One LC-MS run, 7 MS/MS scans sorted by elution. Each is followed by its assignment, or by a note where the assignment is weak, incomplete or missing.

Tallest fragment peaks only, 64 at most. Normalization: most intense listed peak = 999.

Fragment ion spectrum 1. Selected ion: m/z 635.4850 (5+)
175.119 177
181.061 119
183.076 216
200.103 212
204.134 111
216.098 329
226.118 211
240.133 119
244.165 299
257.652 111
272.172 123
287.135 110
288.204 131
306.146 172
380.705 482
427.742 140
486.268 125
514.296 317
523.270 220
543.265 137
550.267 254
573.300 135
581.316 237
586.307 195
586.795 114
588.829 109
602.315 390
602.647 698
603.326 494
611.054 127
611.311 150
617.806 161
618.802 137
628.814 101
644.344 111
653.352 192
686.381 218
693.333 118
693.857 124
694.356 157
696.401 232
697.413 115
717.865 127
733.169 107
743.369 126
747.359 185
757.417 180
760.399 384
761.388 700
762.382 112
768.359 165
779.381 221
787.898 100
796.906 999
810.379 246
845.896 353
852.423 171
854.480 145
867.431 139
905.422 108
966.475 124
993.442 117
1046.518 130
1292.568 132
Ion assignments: y1 at 175.119, y2 at 288.204, y4 at 514.296, y4(2+) at 257.652, y6 at 686.381, y7 at 757.417, y8 at 854.480, y8(2+) at 427.742, b2 at 200.103, y14-H3PO4(2+) at 693.857, b2-NH3 at 183.076, y14-H3PO4(2+)+i at 694.356
Putative peptide: AQPSDNAPEKGNKS[Phospho]PSPPPDGS[Phospho]PAATPEIR with an M+1 precursor
Chance of being right: 35%
Lower-ranked matches: AQPSDNAPEKGNKSPS[Phospho]PPPDGS[Phospho]PAATPEIR with an M+1 precursor [30%]; AQPS[Phospho]DNAPEKGNKSPSPPPDGS[Phospho]PAATPEIR with an M+1 precursor [5%]

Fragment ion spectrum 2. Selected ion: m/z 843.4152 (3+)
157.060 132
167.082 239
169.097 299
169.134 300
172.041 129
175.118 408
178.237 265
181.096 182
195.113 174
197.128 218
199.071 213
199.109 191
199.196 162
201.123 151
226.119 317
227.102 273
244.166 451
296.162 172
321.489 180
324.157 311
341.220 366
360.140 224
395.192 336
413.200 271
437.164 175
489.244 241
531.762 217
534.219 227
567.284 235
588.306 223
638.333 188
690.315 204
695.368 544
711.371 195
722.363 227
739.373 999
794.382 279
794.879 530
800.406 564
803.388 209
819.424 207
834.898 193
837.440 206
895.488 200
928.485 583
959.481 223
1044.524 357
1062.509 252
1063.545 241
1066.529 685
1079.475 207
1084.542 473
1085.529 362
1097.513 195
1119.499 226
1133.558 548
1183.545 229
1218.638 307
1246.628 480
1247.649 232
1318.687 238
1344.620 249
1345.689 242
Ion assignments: y1 at 175.118, y3(2+) at 181.096, y4 at 489.244, y5 at 588.306, y9 at 928.485, b6 at 638.333, b7 at 739.373, b10 at 1062.509, b10(2+) at 531.762, b11 at 1133.558, b11(2+) at 567.284, b12 at 1246.628, b13 at 1345.689, y11-H3PO4 at 1084.542, b10-H2O at 1044.524, int(TPP) at 296.162, int(PPE) at 324.157, int(PPEA) at 395.192
Putative peptide: RGTPPETPPEALVSS[Phospho]PGSVVQADR with an M+1 precursor
Chance of being right: 80%
Lower-ranked matches: RGTPPETPPEALVS[Phospho]SPGSVVQADR with an M+1 precursor [10%]
Species: Mus musculus

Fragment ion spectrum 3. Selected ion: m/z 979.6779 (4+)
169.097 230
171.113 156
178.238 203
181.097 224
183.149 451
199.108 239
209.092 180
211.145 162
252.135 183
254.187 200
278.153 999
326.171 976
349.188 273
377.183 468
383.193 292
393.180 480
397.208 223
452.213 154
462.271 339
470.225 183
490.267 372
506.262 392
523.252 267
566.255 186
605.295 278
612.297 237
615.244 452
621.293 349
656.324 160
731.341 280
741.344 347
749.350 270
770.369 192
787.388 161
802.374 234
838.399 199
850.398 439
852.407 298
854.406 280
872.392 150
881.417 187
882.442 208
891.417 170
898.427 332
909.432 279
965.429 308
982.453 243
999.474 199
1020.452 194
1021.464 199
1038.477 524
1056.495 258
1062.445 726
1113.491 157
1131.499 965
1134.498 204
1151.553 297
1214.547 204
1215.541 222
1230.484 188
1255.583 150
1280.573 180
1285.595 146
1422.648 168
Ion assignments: y2 at 278.153, y3 at 393.180, y4 at 506.262, y5 at 621.293, y6 at 749.350, y7 at 850.398, y8 at 965.429, y10(2+) at 615.244, b9 at 838.399, b10 at 909.432, b11 at 1038.477, b12 at 1151.553, y6-H2O at 731.341, y10-H3PO4 at 1131.499, y10-H3PO4(2+) at 566.255, b2-H2O at 209.092, b4-H2O at 377.183, b5-H2O at 490.267, b6-H2O at 605.295, b10-H2O at 891.417, a2 at 199.108, int(PA) at 169.097, int(PL-CO) at 183.149, int(PL) at 211.145, int(PLN[Deamidated]) at 326.171, int(PLN[Deamidated]G) at 383.193, int(APLN[Deamidated]) at 397.208, int(PLN[Deamidated]GS) at 470.225
Putative peptide: EPAPLN[Deamidated]GSAAELPAT[Phospho]KEENQTGPTTTPS[Phospho]DTQDLDMK
Chance of being right: 90%
Modified residues: deamidation on N6, phosphorylation on T15 and phosphorylation on S28
Precursor error: +3.3 ppm
Species: Mus musculus

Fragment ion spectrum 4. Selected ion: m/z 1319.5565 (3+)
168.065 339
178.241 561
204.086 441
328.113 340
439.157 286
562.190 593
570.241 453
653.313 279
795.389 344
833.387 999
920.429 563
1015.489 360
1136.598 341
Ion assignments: y7 at 833.387, b5 at 562.190, y9-H3PO4 at 1015.489, int(PDD) at 328.113, int(PDDLE) at 570.241, int(PPTEEV) at 653.313
Putative peptide: APS[Phospho]PEPPTEEVAAETNSTPDDLEAQDALS[Phospho]PETTEEK with an M+1 precursor
Chance of being right: 25%
Lower-ranked matches: APS[Phospho]PEPPTEEVAAETNST[Phospho]PDDLEAQDALSPETTEEK with an M+1 precursor [15%]; APS[Phospho]PEPPTEEVAAETNS[Phospho]TPDDLEAQDALSPETTEEK with an M+1 precursor [5%]

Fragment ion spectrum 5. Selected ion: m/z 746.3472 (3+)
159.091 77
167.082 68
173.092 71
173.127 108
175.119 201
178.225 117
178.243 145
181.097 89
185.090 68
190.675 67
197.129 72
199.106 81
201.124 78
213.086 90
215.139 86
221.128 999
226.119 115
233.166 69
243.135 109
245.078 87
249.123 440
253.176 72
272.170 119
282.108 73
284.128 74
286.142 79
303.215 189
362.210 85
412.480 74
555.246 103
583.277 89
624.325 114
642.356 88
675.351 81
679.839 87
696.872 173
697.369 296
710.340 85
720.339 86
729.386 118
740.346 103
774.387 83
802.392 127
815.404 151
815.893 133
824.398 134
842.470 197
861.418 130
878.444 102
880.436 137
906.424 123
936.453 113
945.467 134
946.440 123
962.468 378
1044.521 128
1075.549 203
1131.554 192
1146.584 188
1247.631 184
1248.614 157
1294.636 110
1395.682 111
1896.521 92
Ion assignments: y1 at 175.119, y2 at 303.215, y6 at 861.418, y7 at 962.468, y8 at 1075.549, y9 at 1146.584, y10 at 1247.631, y10(2+) at 624.325, b2 at 249.123, b3 at 362.210, y11-H2O(2+) at 679.839, y14-H3PO4(2+) at 824.398, y16-H3PO4(2+) at 945.467, a2 at 221.128, prec-NH3(3+) at 740.346, int(TA) at 173.092, int(LT-H2O) at 197.129, int(LT) at 215.139, int(LE) at 243.135, immonium W at 159.091
Putative peptide: TFLETS[Phospho]TETALTNEWEKR with an M+1 precursor
Chance of being right: 50%
Lower-ranked matches: TFLET[Phospho]STETALTNEWEKR with an M+1 precursor [40%]; TFLETST[Phospho]ETALTNEWEKR with an M+1 precursor [10%]
Species: Mus musculus

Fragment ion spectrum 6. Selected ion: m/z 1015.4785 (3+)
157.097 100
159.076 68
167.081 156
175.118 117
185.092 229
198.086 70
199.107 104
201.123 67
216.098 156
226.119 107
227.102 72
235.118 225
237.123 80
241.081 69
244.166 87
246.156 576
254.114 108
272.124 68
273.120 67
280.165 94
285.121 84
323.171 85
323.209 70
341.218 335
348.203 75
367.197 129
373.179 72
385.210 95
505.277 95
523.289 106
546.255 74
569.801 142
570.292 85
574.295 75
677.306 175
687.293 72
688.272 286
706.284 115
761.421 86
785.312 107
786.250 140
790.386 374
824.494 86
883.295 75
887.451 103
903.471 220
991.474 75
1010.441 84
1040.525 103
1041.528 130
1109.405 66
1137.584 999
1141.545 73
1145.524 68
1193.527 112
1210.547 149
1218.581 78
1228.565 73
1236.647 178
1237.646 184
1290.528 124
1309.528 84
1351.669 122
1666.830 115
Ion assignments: none
Putative peptide: unassigned

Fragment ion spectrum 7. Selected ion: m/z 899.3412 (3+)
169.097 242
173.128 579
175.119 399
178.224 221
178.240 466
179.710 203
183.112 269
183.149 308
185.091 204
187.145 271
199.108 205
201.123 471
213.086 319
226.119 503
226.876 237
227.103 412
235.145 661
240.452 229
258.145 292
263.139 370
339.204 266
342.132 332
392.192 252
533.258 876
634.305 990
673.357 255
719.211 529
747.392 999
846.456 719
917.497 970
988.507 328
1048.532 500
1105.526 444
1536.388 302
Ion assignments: y5 at 533.258, y6 at 634.305, y7 at 747.392, y8 at 846.456, y9 at 917.497, y10 at 1048.532, b2 at 263.139, y2-H2O at 258.145, a2 at 235.145, int(PE-CO) at 199.108, int(PE) at 227.103, int(PED) at 342.132
Putative peptide: YVEDT[Phospho]DGS[Phospho]S[Phospho]PEDLMAVLTGAEEK
Chance of being right: 80%

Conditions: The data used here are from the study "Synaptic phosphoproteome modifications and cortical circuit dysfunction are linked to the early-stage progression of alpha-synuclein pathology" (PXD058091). Material from Mus musculus was analysed. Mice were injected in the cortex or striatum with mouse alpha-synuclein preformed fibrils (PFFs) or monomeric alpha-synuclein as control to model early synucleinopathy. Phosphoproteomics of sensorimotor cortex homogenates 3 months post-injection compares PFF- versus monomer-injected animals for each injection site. Conditions of this sample: strain: C57; material: sensorimotor cortex homogenate; treatment: alpha-synuclein preformed fibrils; time: 3 months post-injection; extract: phosphopeptide enrichment (PolyMAC). The peptides come from proteins digested with trypsin. The instrument was Orbitrap Fusion Lumos, and the fragmentation method was HCD.